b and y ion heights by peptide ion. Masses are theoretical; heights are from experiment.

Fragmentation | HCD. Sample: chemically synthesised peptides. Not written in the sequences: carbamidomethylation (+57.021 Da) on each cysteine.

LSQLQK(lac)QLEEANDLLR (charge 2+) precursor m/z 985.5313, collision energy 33
1400.738 <100> [y_11]
1072.563 <97> [y_9]
1200.622 <97> [y_10]
329.182 <86> [b_3]
959.479 <85> [y_8]
830.437 <53> [y_7]
1528.797 <46> [y_12]
701.394 <45> [y_6]
442.266 <44> [b_4]
401.287 <43> [y_3]
175.119 <37> [y_1]
630.357 <24> [y_5]
570.325 <20> [b_5]
1641.881 <19> [y_13]
288.203 <17> [y_2]
770.441 <10> [b_6]
516.314 <10> [y_4]
201.123 <8> [b_2]
898.499 <4> [b_7]
700.873 <3> [y_11++]

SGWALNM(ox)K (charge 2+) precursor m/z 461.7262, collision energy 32
592.312 <100> [y_5]
147.113 <72> [y_1]
521.275 <54> [y_4]
331.140 <40> [b_3]
408.191 <33> [y_3]
145.061 <30> [b_2]
294.148 <22> [y_2]
389.699 <9> [y_6++]
778.392 <7> [y_6]
402.177 <7> [b_4]
835.413 <7> [y_7]
418.210 <5> [y_7++]
515.261 <3> [b_5]
776.340 <1> [b_7]

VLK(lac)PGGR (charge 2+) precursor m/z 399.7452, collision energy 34
586.331 <100> [y_5]
213.160 <24> [b_2]
175.119 <13> [y_1]
386.215 <1> [y_4]
232.140 <1> [y_2]
699.415 <1> [y_6]

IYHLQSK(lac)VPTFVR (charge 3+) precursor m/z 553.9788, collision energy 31
619.356 <100> [y_5]
310.182 <25> [y_5++]
522.303 <15> [y_4]
742.388 <11> [b_6]
655.356 <11> [b_5]
942.504 <10> [b_7]
414.214 <10> [b_3]
175.119 <9> [y_1]
421.256 <8> [y_3]
527.298 <7> [b_4]
718.425 <6> [y_6]
471.756 <5> [b_7++]
1041.573 <4> [b_8]
274.187 <2> [y_2]
277.155 <1> [b_2]
521.290 <1> [b_8++]
1005.573 <1> [y_8]
918.541 <1> [y_7]
1246.715 <1> [y_10]
459.774 <1> [y_7++]

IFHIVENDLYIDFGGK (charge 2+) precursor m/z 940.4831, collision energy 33
398.219 <100> [b_3]
408.224 <34> [y_4]
523.251 <27> [y_5]
1369.663 <23> [y_12]
261.156 <21> [y_3]
261.160 <21> [b_2]
511.303 <19> [b_4]
147.113 <14> [y_1]
1270.595 <13> [y_11]
799.398 <12> [y_7]
636.335 <12> [y_6]
810.407 <9> [y_14++]
810.409 <9> [b_13++]
912.483 <8> [y_8]
1482.747 <8> [y_13]
968.484 <7> [b_8]
1141.552 <7> [y_10]
204.134 <6> [y_2]
571.280 <6> [y_10++]
1081.568 <6> [b_9]
610.371 <5> [b_5]
739.414 <5> [b_6]
853.457 <4> [b_7]
1027.510 <3> [y_9]

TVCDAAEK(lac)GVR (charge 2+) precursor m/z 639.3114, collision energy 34
802.442 <100> [y_7]
731.405 <80> [y_6]
917.469 <78> [y_8]
175.119 <64> [y_1]
201.123 <47> [b_2]
660.367 <46> [y_5]
531.325 <38> [y_4]
331.209 <23> [y_3]
274.187 <11> [y_2]

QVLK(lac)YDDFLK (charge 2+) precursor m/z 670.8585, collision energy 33
147.113 <100> [y_1]
1081.520 <96> [b_8]
934.452 <73> [b_7]
1194.604 <57> [b_9]
467.729 <51> [b_7++]
260.197 <46> [y_2]
407.265 <27> [y_3]
541.264 <24> [b_8++]
228.134 <11> [b_2]
597.806 <7> [b_9++]
1113.583 <4> [y_8]
341.218 <4> [b_3]

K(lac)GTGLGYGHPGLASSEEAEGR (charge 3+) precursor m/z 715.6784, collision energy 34
1202.565 <100> [y_12]
935.406 <25> [y_9]
258.145 <21> [b_2]
864.369 <20> [y_8]
359.193 <18> [b_3]
1105.512 <18> [y_11]
944.445 <17> [y_19++]
808.869 <15> [y_16++]
601.786 <15> [y_12++]
972.956 <15> [y_20++]
893.921 <14> [y_18++]
232.140 <11> [y_2]
432.220 <10> [y_4]
777.337 <9> [y_7]
1048.491 <8> [y_10]
175.119 <7> [y_1]
690.305 <6> [y_6]
1396.645 <5> [y_14]
561.263 <5> [y_5]
943.463 <5> [b_9]
416.214 <4> [b_4]
670.315 <4> [y_13++]
698.826 <4> [y_14++]
780.358 <4> [y_15++]
529.298 <2> [b_5]
549.272 <2> [b_11++]
472.235 <2> [b_9++]

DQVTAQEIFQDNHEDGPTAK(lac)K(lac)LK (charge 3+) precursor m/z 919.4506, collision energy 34
244.093 <100> [b_2]
986.588 <25> [y_8]
460.313 <16> [y_3]
936.460 <15> [y_15++]
343.161 <14> [b_3]
1207.595 <12> [y_20++]
1101.615 <11> [y_9]
660.429 <9> [y_4]
1230.658 <9> [y_10]
1157.072 <9> [y_19++]
260.197 <8> [y_2]
1057.524 <7> [y_17++]
993.002 <7> [y_16++]
1367.717 <7> [y_11]
1596.786 <7> [y_13]
147.113 <6> [y_1]
929.567 <6> [y_7]
444.209 <5> [b_4]
1481.759 <5> [y_12]
1871.913 <4> [y_15]
1257.130 <4> [y_21++]
741.383 <4> [y_12++]
731.466 <4> [y_5]
1121.553 <3> [y_18++]
862.926 <3> [y_14++]
1724.845 <2> [y_14]
798.897 <2> [y_13++]
684.362 <2> [y_11++]
772.347 <2> [b_7]
1655.730 <1> [b_14]
1526.687 <1> [b_13]

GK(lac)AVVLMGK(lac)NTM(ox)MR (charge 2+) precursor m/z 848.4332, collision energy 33
329.182 <100> [b_3]
258.145 <62> [b_2]
1169.548 <43> [y_9]
1056.464 <37> [y_8]
925.423 <36> [y_7]
428.250 <32> [b_4]
1268.616 <30> [y_10]
175.119 <16> [y_1]
668.285 <9> [y_5]
1367.684 <8> [y_11]
527.319 <8> [b_5]
1438.721 <7> [y_12]
868.402 <7> [y_6]
306.159 <4> [y_2]
640.403 <4> [b_6]
554.242 <3> [y_4]
453.195 <2> [y_3]
585.277 <2> [y_9++]
771.443 <2> [b_7]

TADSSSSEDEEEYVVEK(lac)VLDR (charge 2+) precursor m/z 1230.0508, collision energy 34
175.119 <100> [y_1]
930.525 <92> [y_7]
831.457 <76> [y_6]
1321.700 <72> [y_10]
1192.657 <69> [y_9]
1029.594 <69> [y_8]
702.414 <66> [y_5]
1579.785 <50> [y_12]
288.119 <38> [b_3]
290.146 <38> [y_2]
1694.812 <35> [y_13]
403.230 <34> [y_3]
502.298 <28> [y_4]
173.092 <26> [b_2]
1450.742 <19> [y_11]
375.151 <16> [b_4]
880.317 <16> [b_9]

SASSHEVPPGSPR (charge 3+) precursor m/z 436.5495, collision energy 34
513.278 <100> [y_5]
610.331 <34> [y_6]
599.242 <29> [b_6]
416.225 <23> [y_4]
175.119 <20> [y_1]
257.143 <19> [y_5++]
698.310 <19> [b_7]
305.669 <15> [y_6++]
470.199 <11> [b_5]
709.399 <10> [y_7]
838.442 <8> [y_8]
159.076 <7> [b_2]